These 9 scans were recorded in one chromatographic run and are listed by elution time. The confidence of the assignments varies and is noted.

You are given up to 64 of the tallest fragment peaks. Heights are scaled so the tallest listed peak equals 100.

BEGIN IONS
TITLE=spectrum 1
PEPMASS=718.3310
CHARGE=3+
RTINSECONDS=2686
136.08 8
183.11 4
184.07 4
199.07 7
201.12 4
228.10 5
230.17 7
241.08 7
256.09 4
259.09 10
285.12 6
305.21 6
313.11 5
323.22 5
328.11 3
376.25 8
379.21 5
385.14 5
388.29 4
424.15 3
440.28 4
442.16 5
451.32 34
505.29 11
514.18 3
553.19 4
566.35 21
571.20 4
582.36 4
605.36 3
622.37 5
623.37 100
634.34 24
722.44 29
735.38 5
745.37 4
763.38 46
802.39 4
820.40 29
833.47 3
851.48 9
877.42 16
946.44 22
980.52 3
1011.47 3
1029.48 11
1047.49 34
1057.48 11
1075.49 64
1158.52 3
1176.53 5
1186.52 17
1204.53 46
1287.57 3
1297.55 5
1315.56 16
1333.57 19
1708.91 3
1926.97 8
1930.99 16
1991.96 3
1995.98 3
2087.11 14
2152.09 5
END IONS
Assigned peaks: 451.32 -> y1; 566.35 -> y2; 623.37 -> y3; 722.44 -> y4; 851.48 -> y5; 980.52 -> y6; 376.25 -> b1; 505.29 -> b2; 634.34 -> b3; 763.38 -> b4; 820.40 -> b5; 877.42 -> b6; 605.36 -> y3-18; 833.47 -> y5-18; 745.37 -> b4-18; 802.39 -> b5-18; 946.44 -> b7-98; 1075.49 -> b8-98; 1204.53 -> b9-98; 735.38 -> a4; 241.08 -> internal EE-18; 259.09 -> internal EE; 305.21 -> tag ion
Assignment: [+304.2071]-AEEEGGS[+79.9663]EEEVGDK[+304.2071] (very strong)
Precursor mass error: +0.3 ppm; Backbone bonds with an ion: 12 of 13; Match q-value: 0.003; Protein's organism: Rattus norvegicus

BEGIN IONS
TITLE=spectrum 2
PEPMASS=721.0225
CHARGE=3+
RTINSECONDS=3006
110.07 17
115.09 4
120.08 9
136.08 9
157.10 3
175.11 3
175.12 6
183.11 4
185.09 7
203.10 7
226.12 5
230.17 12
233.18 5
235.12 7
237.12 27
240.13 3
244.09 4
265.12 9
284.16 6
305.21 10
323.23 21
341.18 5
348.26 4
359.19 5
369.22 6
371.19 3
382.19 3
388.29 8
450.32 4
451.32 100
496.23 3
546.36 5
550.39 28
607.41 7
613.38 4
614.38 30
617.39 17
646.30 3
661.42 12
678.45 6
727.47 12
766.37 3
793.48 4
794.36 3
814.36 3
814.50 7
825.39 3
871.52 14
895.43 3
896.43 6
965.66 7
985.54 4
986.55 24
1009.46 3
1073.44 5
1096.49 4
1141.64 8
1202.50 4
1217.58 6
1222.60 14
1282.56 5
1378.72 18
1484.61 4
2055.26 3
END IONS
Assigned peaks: 451.32 -> y1; 550.39 -> y2; 678.45 -> y3; 793.48 -> y4; 265.12 -> b2; 646.30 -> b5; 661.42 -> y3-17; 237.12 -> a2; 382.19 -> internal FPH; 496.23 -> internal PHFN; 110.07 -> immonium H; 120.08 -> immonium F; 136.08 -> immonium Y; 305.21 -> tag ion
Assignment: TYFPHFNTSEGSDQVK[+304.2071] (strong)
Precursor mass error: +0.4 ppm; Backbone bonds with an ion: 6 of 15; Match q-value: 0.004

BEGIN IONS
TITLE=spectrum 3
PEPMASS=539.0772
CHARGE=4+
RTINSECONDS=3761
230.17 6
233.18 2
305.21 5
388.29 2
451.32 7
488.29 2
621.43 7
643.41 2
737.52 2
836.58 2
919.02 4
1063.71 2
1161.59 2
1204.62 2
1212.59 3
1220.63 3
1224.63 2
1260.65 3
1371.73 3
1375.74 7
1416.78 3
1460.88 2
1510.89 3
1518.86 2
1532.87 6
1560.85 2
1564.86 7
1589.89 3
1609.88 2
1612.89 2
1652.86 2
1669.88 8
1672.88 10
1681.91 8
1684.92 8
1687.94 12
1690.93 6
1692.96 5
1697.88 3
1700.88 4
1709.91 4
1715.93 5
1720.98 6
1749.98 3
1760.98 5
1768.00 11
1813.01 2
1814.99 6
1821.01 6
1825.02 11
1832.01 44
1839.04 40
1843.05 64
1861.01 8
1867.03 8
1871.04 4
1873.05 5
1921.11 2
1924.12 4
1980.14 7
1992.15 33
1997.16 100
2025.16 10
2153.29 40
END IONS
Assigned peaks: 451.32 -> y1; 621.43 -> y3; 1204.62 -> y8; 1416.78 -> y10; 737.52 -> b1; 836.58 -> b2; 1063.71 -> b4; 1532.87 -> b8; 1589.89 -> b9; 2153.29 -> prec; 305.21 -> tag ion
Assignment: [+304.2071]-K[+304.2071]VINAFNDGLK[+304.2071] with a sodium ion in place of a proton (+21.982 Da); the site is not settled (weak)

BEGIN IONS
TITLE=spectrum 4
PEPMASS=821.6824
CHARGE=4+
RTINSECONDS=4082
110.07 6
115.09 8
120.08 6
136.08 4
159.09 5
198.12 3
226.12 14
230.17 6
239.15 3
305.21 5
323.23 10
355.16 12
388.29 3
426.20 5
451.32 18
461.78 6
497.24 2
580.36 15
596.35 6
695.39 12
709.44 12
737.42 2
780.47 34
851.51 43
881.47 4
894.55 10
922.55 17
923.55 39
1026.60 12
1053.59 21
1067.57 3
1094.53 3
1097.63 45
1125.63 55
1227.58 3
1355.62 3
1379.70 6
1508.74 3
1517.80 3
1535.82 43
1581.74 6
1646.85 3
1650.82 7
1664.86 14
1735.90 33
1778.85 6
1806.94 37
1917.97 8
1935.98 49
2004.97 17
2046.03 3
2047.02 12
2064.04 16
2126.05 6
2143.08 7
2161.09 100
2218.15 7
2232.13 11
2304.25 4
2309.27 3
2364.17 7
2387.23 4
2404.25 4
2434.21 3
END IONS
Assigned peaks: 451.32 -> y1; 580.36 -> y2; 695.39 -> y3; 881.47 -> y4; 1067.57 -> y6; 596.35 -> b6; 709.44 -> b7; 780.47 -> b8; 851.51 -> b9; 922.55 -> b10; 461.78 -> b10^2; 1053.59 -> b11; 1517.80 -> y10-17; 1646.85 -> y11-17; 1917.97 -> y14-17; 2143.08 -> y16-17; 239.15 -> b2-17; 120.08 -> b2-17^2; 894.55 -> a10; 355.16 -> internal PQE; 426.20 -> internal APQE; 497.24 -> internal PQEAA; 159.09 -> immonium W; 305.21 -> tag ion
Assignment: VRPGSVLAAAMAPQEAAEPVRDVSWDEK[+304.2071] (strong)
Precursor mass error: +0.4 ppm; Backbone bonds with an ion: 11 of 27; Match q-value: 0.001; Protein's organism: Rattus norvegicus

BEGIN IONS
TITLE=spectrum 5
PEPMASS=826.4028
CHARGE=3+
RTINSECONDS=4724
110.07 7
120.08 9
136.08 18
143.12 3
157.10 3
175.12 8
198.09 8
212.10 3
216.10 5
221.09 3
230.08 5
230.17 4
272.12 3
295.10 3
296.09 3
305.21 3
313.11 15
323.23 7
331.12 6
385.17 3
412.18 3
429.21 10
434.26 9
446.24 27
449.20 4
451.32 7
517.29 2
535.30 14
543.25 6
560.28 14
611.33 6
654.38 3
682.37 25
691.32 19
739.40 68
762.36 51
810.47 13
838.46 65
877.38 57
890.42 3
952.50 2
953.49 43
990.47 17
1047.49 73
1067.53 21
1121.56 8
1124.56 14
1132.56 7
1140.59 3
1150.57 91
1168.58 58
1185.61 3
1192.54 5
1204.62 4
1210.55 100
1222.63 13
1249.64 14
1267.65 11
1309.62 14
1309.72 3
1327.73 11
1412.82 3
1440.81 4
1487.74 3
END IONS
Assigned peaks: 175.12 -> y1; 446.24 -> y4; 560.28 -> y5; 691.32 -> y6; 762.36 -> y7; 877.38 -> y8; 990.47 -> y9; 1047.49 -> y10; 1210.55 -> y11; 1309.62 -> y12; 434.26 -> b1; 535.30 -> b2; 682.37 -> b3; 739.40 -> b4; 838.46 -> b5; 953.49 -> b6; 1067.53 -> b7; 1168.58 -> b8; 1267.65 -> b9; 1487.74 -> b11; 429.21 -> y4-17; 543.25 -> y5-17; 1192.54 -> y11-18; 517.29 -> b2-18; 1150.57 -> b8-18; 1249.64 -> b9-18; 654.38 -> a3; 810.47 -> a5; 1140.59 -> a8; 157.10 -> internal GV; 198.09 -> internal NT-18; 212.10 -> internal NP; 216.10 -> internal NT; 221.09 -> internal YG; 230.08 -> internal N[+0.9840]N; 272.12 -> internal GVN[+0.9840]; 313.11 -> internal N[+0.9840]NT-18; 331.12 -> internal N[+0.9840]NT; 449.20 -> internal YGID; 120.08 -> immonium F; 136.08 -> immonium Y; 305.21 -> tag ion
Assignment: [+304.2071]-ETFGVN[+0.9840]NTVYGIDAMNPSSR (strong); else [+304.2071]-ETFGVNN[+0.9840]TVYGIDAMNPSSR (very weak)
These differ only in where the modification sits.
Precursor mass error: +0.0 ppm; Backbone bonds with an ion: 17 of 19; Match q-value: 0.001; Protein's organism: Rattus norvegicus

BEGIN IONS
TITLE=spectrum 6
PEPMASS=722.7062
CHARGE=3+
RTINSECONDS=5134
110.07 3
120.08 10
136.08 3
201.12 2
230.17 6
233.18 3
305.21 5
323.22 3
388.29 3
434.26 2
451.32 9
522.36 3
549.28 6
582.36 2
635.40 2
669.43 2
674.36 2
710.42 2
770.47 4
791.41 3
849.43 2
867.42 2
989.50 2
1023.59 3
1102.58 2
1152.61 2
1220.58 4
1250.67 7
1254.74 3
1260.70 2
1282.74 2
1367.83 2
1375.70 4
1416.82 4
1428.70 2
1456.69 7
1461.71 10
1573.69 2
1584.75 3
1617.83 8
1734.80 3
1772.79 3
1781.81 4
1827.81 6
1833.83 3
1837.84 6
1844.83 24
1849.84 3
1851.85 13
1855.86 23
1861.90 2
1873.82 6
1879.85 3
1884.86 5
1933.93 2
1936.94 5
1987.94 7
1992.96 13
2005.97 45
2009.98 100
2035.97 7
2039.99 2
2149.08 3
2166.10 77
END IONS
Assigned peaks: 451.32 -> y1; 582.36 -> y2; 710.42 -> y3; 989.50 -> y5; 1102.58 -> y6; 1375.70 -> y8; 1617.83 -> y10; 434.26 -> b1; 549.28 -> b2; 791.41 -> b4; 1456.69 -> b9; 1584.75 -> b10; 1428.70 -> a9; 2166.10 -> prec; 305.21 -> tag ion
Assignment: [+304.2071]-EDLEC[+57.0215]LIQEQMK[+304.2071] and a sodium ion in place of a proton (+21.982 Da), position not fixed by the fragments (weak)

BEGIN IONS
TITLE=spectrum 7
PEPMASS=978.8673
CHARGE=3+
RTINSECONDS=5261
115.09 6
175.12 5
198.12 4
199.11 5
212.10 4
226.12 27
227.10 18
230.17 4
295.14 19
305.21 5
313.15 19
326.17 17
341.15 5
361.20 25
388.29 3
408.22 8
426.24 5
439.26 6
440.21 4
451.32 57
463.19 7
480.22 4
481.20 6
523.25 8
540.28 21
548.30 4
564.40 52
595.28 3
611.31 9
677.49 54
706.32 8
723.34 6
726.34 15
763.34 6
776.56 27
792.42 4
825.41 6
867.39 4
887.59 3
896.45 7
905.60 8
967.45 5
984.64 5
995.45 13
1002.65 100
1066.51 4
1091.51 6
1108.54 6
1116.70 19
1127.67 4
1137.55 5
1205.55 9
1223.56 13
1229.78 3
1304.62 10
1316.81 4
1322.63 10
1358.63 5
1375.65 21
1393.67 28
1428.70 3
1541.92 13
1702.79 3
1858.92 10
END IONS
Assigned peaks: 451.32 -> y1; 564.40 -> y2; 677.49 -> y3; 776.56 -> y4; 905.60 -> y5; 1002.65 -> y6; 1116.70 -> y7; 1229.78 -> y8; 1316.81 -> y9; 1541.92 -> y11; 595.28 -> b6; 723.34 -> b7; 867.39 -> b9; 995.45 -> b10; 1108.54 -> b11; 1223.56 -> b12; 1322.63 -> b13; 1393.67 -> b14; 887.59 -> y5-18; 984.64 -> y6-18; 480.22 -> b5-18; 481.20 -> b5-17; 706.32 -> b7-17; 763.34 -> b8-17; 1091.51 -> b11-17; 1205.55 -> b12-18; 1304.62 -> b13-18; 1375.65 -> b14-18; 198.12 -> internal PQ-28; 199.11 -> internal PE-28; 212.10 -> internal NP; 226.12 -> internal PQ; 227.10 -> internal PE; 295.14 -> internal SPQ-18; 313.15 -> internal SPQ; 326.17 -> internal PEV; 341.15 -> internal NPE; 426.24 -> internal PQSL; 439.26 -> internal PEVL; 440.21 -> internal NPEV; 540.28 -> internal PQSLN; 611.31 -> internal PQGSQL; 305.21 -> tag ion
Assignment: QQGPSPQGSQLDVAPQSLNPEVLLK[+304.2071] (very strong)
Precursor mass error: +0.6 ppm; Backbone bonds with an ion: 17 of 24; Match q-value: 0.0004

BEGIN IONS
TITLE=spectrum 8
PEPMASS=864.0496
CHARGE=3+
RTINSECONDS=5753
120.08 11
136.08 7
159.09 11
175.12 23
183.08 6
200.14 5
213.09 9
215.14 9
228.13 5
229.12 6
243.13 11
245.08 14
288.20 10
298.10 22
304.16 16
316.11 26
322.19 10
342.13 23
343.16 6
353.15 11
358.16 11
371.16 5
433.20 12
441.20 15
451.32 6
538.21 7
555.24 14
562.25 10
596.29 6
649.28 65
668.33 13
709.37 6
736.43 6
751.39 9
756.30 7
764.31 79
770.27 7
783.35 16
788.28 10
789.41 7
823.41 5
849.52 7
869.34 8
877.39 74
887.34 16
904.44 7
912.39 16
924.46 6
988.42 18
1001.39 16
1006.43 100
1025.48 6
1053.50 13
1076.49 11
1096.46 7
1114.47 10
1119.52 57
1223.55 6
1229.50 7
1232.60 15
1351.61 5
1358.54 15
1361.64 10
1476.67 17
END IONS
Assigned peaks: 175.12 -> y1; 304.16 -> y2; 433.20 -> y3; 562.25 -> y4; 649.28 -> y5; 764.31 -> y6; 877.39 -> y7; 1006.43 -> y8; 1119.52 -> y9; 1232.60 -> y10; 1361.64 -> y11; 1476.67 -> y12; 316.11 -> b3; 788.28 -> b7; 887.34 -> b8; 1001.39 -> b9; 1114.47 -> b10; 1229.50 -> b11; 1358.54 -> b12; 988.42 -> y8-18; 183.08 -> b2-18; 298.10 -> b3-18; 770.27 -> b7-18; 869.34 -> b8-18; 1096.46 -> b10-18; 200.14 -> internal NI-28; 213.09 -> internal PD; 215.14 -> internal EL-28; 228.13 -> internal NI; 229.12 -> internal EV; 243.13 -> internal EL; 245.08 -> internal DE; 342.13 -> internal PDE; 343.16 -> internal EVN; 358.16 -> internal IDE; 441.20 -> internal PDEV; 555.24 -> internal PDEVN; 668.33 -> internal PDEVNI
Assignment: EADMPDEVNIDELLELDSEEER (very strong)
Precursor mass error: -0.2 ppm; Backbone bonds with an ion: 16 of 21; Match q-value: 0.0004; Protein's organism: Rattus norvegicus

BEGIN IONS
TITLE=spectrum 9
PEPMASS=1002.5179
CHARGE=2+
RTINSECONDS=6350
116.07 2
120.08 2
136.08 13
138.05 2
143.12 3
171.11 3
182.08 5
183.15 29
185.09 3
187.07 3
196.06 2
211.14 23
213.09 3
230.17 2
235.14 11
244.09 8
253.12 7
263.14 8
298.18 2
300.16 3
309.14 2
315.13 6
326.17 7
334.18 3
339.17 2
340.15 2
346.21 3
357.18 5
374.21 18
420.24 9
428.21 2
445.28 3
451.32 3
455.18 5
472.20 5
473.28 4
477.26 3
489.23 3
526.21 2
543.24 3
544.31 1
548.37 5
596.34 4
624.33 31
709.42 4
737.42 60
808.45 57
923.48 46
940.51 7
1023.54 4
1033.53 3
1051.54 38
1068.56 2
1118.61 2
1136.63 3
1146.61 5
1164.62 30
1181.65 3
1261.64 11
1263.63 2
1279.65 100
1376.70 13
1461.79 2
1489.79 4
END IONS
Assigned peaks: 182.08 -> y1; 253.12 -> y2; 420.24 -> b1; 477.26 -> b2; 624.33 -> b3; 737.42 -> b4; 808.45 -> b5; 923.48 -> b6; 1051.54 -> b7; 1164.62 -> b8; 1279.65 -> b9; 1376.70 -> b10; 1489.79 -> b11; 334.18 -> y3-18; 1033.53 -> b7-18; 1146.61 -> b8-18; 1261.64 -> b9-18; 596.34 -> a3; 709.42 -> a4; 1023.54 -> a7; 1136.63 -> a8; 1461.79 -> a11; 143.12 -> internal VA-28; 171.11 -> internal VA; 183.15 -> internal PI-28; 185.09 -> internal DP-28; 187.07 -> internal AD; 211.14 -> internal PI; 213.09 -> internal DP; 235.14 -> internal YV-28; 244.09 -> internal DQ; 263.14 -> internal YV; 300.16 -> internal LAD; 315.13 -> internal ADQ; 326.17 -> internal LDP; 357.18 -> internal DQL; 374.21 -> internal PIY; 428.21 -> internal LADQ; 472.20 -> internal DQLD; 473.28 -> internal PIYV; 489.23 -> internal DPIY; 544.31 -> internal PIYVA; 120.08 -> immonium F; 136.08 -> immonium Y
Assignment: [+304.2071]-DGFLADQLDPIYVAY (very strong)
Precursor mass error: -0.0 ppm; Backbone bonds with an ion: 13 of 14; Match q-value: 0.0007

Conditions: Taxon: Rattus norvegicus. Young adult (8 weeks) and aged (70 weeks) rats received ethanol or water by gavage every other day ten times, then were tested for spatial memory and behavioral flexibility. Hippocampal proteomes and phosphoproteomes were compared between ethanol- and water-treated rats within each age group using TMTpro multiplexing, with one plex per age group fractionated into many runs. Experimental condition: material: hippocampus; time: young adult (8 weeks old at start); tmt mix: ethanol gavage and water gavage rats; fraction: 19. The enzyme used for digestion was trypsin. Mass spectrometer: Q Exactive HF.